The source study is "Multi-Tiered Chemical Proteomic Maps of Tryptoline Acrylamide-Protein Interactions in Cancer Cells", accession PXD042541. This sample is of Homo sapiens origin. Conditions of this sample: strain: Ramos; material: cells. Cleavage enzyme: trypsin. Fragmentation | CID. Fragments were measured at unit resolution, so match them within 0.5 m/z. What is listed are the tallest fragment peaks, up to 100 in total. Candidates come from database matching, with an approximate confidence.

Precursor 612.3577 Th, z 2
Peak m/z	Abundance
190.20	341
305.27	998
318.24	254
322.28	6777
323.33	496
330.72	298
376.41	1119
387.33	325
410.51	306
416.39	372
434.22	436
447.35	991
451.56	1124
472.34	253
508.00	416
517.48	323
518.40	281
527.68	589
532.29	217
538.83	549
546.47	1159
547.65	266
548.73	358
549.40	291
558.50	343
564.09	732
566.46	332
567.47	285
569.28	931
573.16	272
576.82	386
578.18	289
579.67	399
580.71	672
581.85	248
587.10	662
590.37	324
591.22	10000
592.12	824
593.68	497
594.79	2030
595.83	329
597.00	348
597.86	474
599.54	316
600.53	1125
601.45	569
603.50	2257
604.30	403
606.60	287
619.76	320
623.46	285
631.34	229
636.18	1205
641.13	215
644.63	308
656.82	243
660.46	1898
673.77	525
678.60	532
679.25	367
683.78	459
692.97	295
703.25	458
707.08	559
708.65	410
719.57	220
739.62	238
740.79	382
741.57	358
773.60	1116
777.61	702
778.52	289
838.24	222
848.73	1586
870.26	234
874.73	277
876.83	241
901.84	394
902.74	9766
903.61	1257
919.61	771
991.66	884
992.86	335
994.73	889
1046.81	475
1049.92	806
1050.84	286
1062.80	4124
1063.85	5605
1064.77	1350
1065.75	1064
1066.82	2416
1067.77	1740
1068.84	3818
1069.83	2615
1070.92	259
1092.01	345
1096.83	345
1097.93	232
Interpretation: (tmtpro)-AAVNIEFR
Probability: 0.99
Alternatives: none
Modifications: a TMTpro tag on the N-terminus; Formula: C49[13C]7H91N13[15N]2O15; Backbone bonds with an ion: 6 of 7; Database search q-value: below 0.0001; Protein: ATP-binding cassette sub-family G member 1 (ABCG1, P45844); Residues: 73-80; Precursor neutral mass: 1222.701 Da; Residues the ladder does not order: F7-R8
Peaks accounted for: 322.28 -> y2, 777.61 -> y6, 848.73 -> y7, 376.41 -> b1, 447.35 -> b2, 546.47 -> b3, 660.46 -> b4, 773.60 -> b5, 902.74 -> b6, 305.27 -> y2-NH3, 603.50 -> p-H2O++, 547.65 -> b3 M+1, 778.52 -> y6 M+1, 903.61 -> b6 M+1